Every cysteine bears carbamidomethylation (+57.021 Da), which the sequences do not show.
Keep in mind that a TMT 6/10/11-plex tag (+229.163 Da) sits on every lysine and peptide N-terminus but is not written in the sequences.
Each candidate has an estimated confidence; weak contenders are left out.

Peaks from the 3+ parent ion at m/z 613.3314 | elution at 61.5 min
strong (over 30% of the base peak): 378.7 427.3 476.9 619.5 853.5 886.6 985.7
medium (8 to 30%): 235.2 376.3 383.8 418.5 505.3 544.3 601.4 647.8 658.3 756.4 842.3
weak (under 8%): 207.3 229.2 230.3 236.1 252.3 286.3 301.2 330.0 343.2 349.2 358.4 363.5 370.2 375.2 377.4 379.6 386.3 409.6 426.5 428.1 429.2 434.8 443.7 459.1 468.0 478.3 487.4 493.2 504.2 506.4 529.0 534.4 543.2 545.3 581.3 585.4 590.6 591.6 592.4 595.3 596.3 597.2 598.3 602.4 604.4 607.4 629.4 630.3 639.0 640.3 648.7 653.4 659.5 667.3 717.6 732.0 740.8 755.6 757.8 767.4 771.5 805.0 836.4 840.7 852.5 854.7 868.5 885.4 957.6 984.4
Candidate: GAADGGLN(+0.98)VPHNEK - 99%
Formula: C73[13C]8H130N20[15N]2O26 | Source protein: 60S ribosomal protein L5 (PAPYR_5505, A0ABQ8UHN3) | Location: 325-338 | Organism: Paratrimastix pyriformis | Stretches of unproven order: G1-D4, H11-N12
Ion assignments:
y1 +K 376.3
y2 +E 505.3
y4 +HN 756.4
y4++ 378.7
y5 +P 853.5
y5++ 427.3
y6++ +V 476.9
y7++ +N(+0.98) 534.4
y10++ +GGL 647.8
b4 544.3
b6 +GG 658.3
b7 +L 771.5
b7++ 386.3
b8 +N(+0.98) 886.6
b8++ 443.7
b9 +V 985.7
b12++ +PHN 667.3
b6-H2O 640.3
y3 or y9++ 619.5
y1 M+1 377.4
y2 M+1 506.4
b4 M+1 545.3

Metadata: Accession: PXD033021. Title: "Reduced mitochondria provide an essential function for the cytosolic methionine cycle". The specimen is from Paratrimastix pyriformis. Sample conditions: material: cells; tmt channels: differential centrifugation subcellular fractions (LOPIT). Protease: trypsin. Fragment spectra were generated by CID and measured on Orbitrap Fusion. Fragment tolerance: 0.5 m/z.